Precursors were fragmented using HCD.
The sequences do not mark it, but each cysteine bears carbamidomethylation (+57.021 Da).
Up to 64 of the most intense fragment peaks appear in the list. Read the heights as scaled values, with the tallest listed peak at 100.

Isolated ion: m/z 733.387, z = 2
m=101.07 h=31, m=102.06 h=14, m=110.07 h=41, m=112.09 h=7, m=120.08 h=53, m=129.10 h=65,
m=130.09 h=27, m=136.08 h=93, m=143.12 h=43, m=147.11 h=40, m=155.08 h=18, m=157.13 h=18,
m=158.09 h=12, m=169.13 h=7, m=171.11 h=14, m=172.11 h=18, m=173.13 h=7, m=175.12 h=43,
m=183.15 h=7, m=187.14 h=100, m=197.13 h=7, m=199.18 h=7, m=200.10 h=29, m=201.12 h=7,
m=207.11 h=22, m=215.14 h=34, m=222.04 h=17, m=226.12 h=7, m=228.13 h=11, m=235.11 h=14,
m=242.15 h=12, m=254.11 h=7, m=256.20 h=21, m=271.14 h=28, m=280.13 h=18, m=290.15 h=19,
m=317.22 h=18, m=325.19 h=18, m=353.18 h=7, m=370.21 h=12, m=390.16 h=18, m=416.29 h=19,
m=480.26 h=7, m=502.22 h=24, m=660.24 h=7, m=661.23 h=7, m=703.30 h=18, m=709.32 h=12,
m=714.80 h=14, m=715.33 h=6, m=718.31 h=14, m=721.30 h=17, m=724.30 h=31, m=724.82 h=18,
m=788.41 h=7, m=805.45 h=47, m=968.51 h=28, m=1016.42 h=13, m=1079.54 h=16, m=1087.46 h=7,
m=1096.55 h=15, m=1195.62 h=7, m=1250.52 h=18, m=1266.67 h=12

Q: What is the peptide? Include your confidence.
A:
- QAAVQYPYEVGIK 99%

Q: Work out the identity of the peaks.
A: a1 (101.07) | imm. E (102.06) | y1-18 (129.10) | y1-17 (130.09) | imm. Y (136.08) | y1 (147.11) | a2 (172.11) | b2 (200.10) | AAV internal (242.15) | b3-17 (254.11) | b3 (271.14) | y3 (317.22) | b4-17 (353.18) | b4 (370.21) | PYE internal (390.16) | y4 (416.29) | b5-18 (480.26) | y7 (805.45) | y8 (968.51) | y9-17 (1079.54) | y9 (1096.55) | y11 (1266.67)

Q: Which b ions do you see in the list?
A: b2, b3 and b4.

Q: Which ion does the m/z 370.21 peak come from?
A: Peak at m/z 370.21, assigned b4: the first 4 residues (QAAV), charge 1+.

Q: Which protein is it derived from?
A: Peroxisomal bifunctional enzyme (EHHADH, Q08426), residues 238 to 250.